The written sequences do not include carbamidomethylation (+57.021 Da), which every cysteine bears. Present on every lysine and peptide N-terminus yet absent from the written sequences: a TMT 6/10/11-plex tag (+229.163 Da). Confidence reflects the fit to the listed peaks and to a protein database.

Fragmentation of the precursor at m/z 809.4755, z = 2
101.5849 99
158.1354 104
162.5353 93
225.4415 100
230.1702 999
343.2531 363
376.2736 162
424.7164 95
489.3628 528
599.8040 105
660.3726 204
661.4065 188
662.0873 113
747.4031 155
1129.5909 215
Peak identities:
| m/z | ion |
|---|---|
| 230.1702 | whole tag |
| 343.2531 | b1 |
| 376.2736 | y1 |
| 489.3628 | y2 |
| 660.3726 | b4 |
| 661.4065 | y4 |
| 747.4031 | b5 |
| 1129.5909 | b9 |
First choice: LTSESPLGDIK
Posterior probability: 0.99
Other candidates: none
Mods: only the fixed ones
Chemical formula: C66[13C]8H126N14[15N]2O23
Precursor mass error: -1.6 ppm
Share of listed intensity explained: 80%
Cleavages seen: 6 of 10
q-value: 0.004
Neutral mass: 1616.936 Da
Cleavage: one end was not made by the enzyme
Order not fixed by the main ion series: T2-E4, P6-L7, G8-D9

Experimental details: Organism: Homo sapiens. Sample conditions: material: lysate mix of HEK293, K-562, HepG2 cells and placenta; method: kinobeads pull-down, TMT labelled. Proteolysis: trypsin.